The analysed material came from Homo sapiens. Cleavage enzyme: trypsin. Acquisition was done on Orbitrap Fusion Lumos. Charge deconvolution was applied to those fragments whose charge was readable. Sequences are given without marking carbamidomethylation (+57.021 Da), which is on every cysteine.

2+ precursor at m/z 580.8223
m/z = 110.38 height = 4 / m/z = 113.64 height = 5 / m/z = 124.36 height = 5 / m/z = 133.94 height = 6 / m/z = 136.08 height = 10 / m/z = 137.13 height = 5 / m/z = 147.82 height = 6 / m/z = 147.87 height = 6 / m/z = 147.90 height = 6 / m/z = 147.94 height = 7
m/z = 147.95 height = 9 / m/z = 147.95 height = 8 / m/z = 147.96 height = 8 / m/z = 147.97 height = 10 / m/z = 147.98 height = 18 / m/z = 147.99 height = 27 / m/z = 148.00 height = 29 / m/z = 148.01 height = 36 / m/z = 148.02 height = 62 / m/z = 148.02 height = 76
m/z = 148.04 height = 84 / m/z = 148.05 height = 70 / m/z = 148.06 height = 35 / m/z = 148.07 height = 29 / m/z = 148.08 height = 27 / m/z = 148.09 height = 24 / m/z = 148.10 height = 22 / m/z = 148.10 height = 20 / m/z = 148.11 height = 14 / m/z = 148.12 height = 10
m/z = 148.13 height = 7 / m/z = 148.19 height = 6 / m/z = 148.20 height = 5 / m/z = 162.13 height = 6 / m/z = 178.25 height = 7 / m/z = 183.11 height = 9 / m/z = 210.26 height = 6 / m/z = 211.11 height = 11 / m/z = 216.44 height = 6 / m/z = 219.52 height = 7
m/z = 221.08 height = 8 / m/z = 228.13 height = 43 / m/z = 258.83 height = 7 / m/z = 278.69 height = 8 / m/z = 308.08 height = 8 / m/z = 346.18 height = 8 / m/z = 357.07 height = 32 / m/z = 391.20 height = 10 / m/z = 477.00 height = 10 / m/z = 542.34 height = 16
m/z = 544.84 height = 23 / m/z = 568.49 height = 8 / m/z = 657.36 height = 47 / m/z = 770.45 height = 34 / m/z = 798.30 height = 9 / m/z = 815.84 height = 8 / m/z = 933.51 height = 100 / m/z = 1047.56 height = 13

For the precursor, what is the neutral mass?
M = (m/z − 1.00728) × 2 = 1159.630 Da.

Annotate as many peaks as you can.
933.51 y7 | 657.36 y5 | 228.13 b2 | 770.45 y6 | 542.34 y4 | 1047.56 y8 | 211.11 b2-NH3 | 391.20 b3 | 136.08 Y immonium

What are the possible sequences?
LNYLDILMR[+10.0083] (confidence 99%)

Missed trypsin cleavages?
No missed cleavages.

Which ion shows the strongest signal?
That's y7 at m/z 933.51, in other words the last 7 residues (YLDILMR), charge 1+.

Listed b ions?
b2 and b3.

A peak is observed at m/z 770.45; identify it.
What appears at m/z 770.45 is y6, namely the last 6 residues (LDILMR), charge 1+.